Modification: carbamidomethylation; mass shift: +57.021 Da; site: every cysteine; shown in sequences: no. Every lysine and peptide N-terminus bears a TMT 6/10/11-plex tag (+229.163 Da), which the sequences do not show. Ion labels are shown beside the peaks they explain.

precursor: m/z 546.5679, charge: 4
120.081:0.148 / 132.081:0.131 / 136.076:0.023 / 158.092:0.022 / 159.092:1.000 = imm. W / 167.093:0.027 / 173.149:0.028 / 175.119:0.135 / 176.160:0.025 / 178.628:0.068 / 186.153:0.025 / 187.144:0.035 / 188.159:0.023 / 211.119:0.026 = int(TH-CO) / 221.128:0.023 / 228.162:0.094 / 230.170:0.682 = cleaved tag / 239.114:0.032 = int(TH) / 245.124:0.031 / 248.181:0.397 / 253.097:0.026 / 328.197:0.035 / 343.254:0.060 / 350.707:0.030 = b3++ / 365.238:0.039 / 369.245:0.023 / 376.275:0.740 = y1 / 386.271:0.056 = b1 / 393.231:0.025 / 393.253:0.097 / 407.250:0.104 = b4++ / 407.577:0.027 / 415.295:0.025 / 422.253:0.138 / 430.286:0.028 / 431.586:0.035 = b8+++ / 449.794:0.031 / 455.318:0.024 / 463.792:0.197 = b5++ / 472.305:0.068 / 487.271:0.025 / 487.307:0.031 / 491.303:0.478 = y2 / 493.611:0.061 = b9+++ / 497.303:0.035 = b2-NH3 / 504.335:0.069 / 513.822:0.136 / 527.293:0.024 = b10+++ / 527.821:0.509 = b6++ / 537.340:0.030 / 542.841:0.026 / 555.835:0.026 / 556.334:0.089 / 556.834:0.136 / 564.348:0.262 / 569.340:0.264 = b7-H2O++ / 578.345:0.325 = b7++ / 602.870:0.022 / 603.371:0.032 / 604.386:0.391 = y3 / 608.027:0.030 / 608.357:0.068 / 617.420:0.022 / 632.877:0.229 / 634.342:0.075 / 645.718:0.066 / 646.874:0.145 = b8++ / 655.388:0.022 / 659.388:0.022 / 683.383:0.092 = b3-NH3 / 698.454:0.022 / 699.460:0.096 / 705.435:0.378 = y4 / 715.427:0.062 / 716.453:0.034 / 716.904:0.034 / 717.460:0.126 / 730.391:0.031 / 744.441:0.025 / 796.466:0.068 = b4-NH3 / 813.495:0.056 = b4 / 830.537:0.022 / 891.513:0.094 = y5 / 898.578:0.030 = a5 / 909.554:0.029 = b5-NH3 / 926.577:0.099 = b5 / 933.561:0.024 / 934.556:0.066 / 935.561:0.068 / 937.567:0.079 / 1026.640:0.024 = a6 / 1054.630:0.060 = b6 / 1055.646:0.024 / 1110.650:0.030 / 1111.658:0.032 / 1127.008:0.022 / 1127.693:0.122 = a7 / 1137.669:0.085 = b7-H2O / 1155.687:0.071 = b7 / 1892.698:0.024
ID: RQWLLQTHWTLDK
Certainty: confident, 99%
Competing matches: none
Error: +0.4 ppm
Share of listed intensity explained: 61%
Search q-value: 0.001
Organism: Homo sapiens
Stretches of unproven order: Q2-W3

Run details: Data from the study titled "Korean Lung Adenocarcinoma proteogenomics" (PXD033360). Sample from Homo sapiens. Experimental condition: material: lung tissue; clinical group: never-smoker lung adenocarcinoma without EGFR or ALK alteration; extract: tryptic peptides, high-pH reversed-phase fraction, global proteome; fraction: 24. Proteins were cut into peptides with trypsin. Peptides were fragmented with HCD and the spectra were recorded on Q Exactive.